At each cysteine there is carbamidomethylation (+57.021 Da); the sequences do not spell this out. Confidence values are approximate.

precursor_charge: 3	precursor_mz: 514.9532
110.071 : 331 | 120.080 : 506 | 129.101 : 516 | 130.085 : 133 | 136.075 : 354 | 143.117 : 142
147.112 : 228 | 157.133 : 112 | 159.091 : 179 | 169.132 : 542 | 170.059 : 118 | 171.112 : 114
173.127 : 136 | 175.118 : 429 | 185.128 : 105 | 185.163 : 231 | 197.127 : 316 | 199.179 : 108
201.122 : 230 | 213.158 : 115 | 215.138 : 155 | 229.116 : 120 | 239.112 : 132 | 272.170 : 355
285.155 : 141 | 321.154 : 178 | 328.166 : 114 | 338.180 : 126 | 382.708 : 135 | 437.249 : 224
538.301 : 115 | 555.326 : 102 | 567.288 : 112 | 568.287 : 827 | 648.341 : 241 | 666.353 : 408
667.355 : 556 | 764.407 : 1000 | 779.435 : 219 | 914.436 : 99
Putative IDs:
  VLTHSQIPVMVYR	0.99
PTMs: none | Calculated monoisotopic mass: 1541.8388 Da | Mass error: -0.7 ppm | Backbone bonds with an ion: 8 of 12 | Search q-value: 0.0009 | Neutral mass: 1541.838 Da | Residues the ladder does not order: V1-L2, T3-Q6
Fragment ions: 110.071 = imm. H | 136.075 = imm. Y | 169.132 = int. PV-CO | 175.118 = y1 | 185.163 = a2 | 197.127 = int. PV | 213.158 = b2 | 215.138 = int. LT | 239.112 = int. TH | 321.154 = y2-NH3 | 328.166 = int. PVM | 338.180 = y2 | 382.708 = y6 2+ | 437.249 = y3 | 568.287 = y4 | 648.341 = b6-H2O | 666.353 = b6 | 667.355 = y5 | 764.407 = y6 | 779.435 = b7

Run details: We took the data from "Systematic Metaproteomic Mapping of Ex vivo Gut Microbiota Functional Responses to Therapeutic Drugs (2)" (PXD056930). Conditions of this sample: organism: human gut metagenome; material: feces (ex vivo cultured gut microbiota). Digestion protease: trypsin. Acquired on Orbitrap Exploris 480 with HCD.